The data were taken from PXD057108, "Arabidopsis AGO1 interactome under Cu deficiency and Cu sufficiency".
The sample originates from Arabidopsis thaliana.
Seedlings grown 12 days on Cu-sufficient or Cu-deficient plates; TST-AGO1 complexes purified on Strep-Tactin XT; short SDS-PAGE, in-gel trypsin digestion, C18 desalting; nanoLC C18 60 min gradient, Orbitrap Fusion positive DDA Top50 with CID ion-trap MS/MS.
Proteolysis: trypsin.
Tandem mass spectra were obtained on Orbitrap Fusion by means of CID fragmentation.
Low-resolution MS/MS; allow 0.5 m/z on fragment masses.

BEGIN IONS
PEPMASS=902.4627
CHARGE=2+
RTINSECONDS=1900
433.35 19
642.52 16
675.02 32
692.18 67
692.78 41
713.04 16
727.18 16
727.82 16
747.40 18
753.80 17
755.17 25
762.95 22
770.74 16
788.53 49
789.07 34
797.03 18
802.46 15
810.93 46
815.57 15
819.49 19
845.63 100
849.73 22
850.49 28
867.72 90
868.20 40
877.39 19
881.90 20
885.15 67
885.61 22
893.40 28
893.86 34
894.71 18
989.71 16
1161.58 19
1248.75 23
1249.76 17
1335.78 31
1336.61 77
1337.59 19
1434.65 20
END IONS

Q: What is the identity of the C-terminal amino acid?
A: Lysine, i.e. K.

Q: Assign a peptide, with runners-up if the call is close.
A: LANAVSSGDLEAQDSKAK - 99%

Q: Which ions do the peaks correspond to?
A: 433.35 y4, 747.40 y7, 753.80 y15²⁺, 815.57 b9, 893.86 parent-H2O²⁺, 989.71 y9, 1161.58 y11, 1248.75 y12, 1249.76 y12 13C, 1335.78 y13, 1434.65 y14

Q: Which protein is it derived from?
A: Protein TIC110, chloroplastic (TIC110, Q8LPR9), residues 478 to 495 (other genes whose proteins hold it: 2).

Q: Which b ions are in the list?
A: b9.

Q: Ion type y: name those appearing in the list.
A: y4, y7, y9, y11, y12, y13, y14 and y15.